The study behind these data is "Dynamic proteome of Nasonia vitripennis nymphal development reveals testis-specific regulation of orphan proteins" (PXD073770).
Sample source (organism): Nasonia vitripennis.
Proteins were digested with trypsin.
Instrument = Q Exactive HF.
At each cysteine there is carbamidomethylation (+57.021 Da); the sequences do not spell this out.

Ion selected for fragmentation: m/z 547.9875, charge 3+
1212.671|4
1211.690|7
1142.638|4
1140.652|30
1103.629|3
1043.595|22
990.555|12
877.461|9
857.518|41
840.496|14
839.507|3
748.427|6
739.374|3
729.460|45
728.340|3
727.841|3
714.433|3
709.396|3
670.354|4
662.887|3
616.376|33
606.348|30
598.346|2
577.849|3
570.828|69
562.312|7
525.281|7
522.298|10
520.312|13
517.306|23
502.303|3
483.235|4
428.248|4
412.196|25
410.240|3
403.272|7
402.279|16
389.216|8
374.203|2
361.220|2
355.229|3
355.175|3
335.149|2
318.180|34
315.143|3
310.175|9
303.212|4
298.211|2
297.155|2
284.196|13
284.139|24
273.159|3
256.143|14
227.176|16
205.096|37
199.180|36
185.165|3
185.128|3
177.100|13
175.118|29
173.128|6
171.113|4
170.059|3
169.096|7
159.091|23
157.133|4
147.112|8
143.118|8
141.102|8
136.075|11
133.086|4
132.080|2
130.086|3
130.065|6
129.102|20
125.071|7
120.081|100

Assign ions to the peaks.
175.118 -> y1, 303.212 -> y2, 402.279 -> y3, 517.306 -> y4, 616.376 -> y5, 729.460 -> y6, 857.518 -> y7, 1043.595 -> y8, 522.298 -> y8^2, 1140.652 -> y9, 570.828 -> y9^2, 1211.690 -> y10, 606.348 -> y10^2, 662.887 -> y11^2, 205.096 -> b2, 318.180 -> b3, 502.303 -> b5, 839.507 -> y7-18, 840.496 -> y7-17, 562.312 -> y9-17^2, 177.100 -> a2, 141.102 -> int AP-28, 143.118 -> int GL-28, 157.133 -> int IA-28, 169.096 -> int AP, 171.113 -> int GL, 185.128 -> int IA, 256.143 -> int PW-28, 284.139 -> int PW, 284.196 -> int GLI, 315.143 -> int WQ, 355.175 -> int APW, 412.196 -> int PWQ, 483.235 -> int APWQ, 525.281 -> int PWQL, 739.374 -> int PWQLVD, 120.081 -> imm. F, 159.091 -> imm. W

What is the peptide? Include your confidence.
FGLIAPWQLVDVKR (prob. 99%)
Further peaks fit a co-eluting peptide: LLADKLLEDIPIYK, charge 3, m/z 548.66; its peaks: 147.112 -> y1, 227.176 -> b2, 298.211 -> b3, 310.175 -> y2, 520.312 -> y4, 877.461 -> y7, 1103.629 -> y9